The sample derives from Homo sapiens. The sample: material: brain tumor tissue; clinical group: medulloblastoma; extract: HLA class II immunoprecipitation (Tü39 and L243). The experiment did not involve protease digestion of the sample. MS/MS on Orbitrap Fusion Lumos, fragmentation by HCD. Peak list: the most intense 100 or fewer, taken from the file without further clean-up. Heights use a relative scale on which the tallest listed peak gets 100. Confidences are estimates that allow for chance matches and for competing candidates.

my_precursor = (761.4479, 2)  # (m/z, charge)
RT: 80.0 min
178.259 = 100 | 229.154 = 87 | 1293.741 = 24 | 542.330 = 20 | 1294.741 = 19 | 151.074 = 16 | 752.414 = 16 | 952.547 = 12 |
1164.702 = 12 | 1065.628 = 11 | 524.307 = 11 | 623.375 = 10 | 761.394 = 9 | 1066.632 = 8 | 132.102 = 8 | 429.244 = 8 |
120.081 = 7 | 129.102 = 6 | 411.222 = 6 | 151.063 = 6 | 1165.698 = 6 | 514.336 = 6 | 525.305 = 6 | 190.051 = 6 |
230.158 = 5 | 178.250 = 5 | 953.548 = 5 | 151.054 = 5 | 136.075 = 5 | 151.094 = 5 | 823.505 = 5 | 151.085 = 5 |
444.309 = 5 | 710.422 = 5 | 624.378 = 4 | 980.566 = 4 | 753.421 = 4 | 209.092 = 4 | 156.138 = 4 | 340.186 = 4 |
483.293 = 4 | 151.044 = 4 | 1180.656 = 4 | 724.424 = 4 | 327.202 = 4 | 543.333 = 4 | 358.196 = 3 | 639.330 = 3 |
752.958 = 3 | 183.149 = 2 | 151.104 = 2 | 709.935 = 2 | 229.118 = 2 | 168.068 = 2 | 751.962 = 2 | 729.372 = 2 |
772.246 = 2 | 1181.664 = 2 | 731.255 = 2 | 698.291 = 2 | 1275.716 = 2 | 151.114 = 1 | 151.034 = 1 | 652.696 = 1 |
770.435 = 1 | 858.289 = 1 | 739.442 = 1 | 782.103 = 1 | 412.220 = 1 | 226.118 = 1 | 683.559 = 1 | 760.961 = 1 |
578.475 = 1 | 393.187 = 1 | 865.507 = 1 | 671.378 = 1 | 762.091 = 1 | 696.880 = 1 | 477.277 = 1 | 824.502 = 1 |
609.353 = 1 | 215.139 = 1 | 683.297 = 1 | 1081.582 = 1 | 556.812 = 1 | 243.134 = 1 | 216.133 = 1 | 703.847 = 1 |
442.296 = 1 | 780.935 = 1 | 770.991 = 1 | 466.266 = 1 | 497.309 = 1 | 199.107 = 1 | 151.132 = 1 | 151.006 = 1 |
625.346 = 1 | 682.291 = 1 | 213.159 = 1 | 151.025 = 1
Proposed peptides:
1) SKNVIPALELVEPI (high, 99%)
Mods: none; Molecular formula: C70H120N16O21; Intensity explained: 51%; Bond coverage: 10 of 13; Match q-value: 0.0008; Taxon: Homo sapiens; Precursor neutral mass: 1520.881 Da; Order not fixed by the main ion series: S1-K2, N3-V4, P6-A7
Explained peaks: y1 +I (132.102), y2 +P (229.154), y3 +E (358.196), y9 (980.566), b2 +SK (216.133), b4 +NV (429.244), b5 +I (542.330), b7 +PA (710.422), b8 +L (823.505), b9 +E (952.547), b10 +L (1065.628), b11 +V (1164.702), b12 +E (1293.741), y3-H2O (340.186), y8-H2O (865.507), b2-NH3 (199.107), b4-NH3 (412.220), b10-H2O++ (524.307), b12-H2O (1275.716), a5 (514.336), internal VI (213.159), internal LE-CO (215.139), internal VE (229.118), internal LE (243.134), internal NVI (327.202), internal PALE (411.222), internal PALELV (623.375), y2 13C (230.158), b5 13C (543.333), internal PALELV 13C (624.378), b8 13C (824.502), b9 13C (953.548), b10 13C (1066.632), b11 13C (1165.698), b12 13C (1294.741)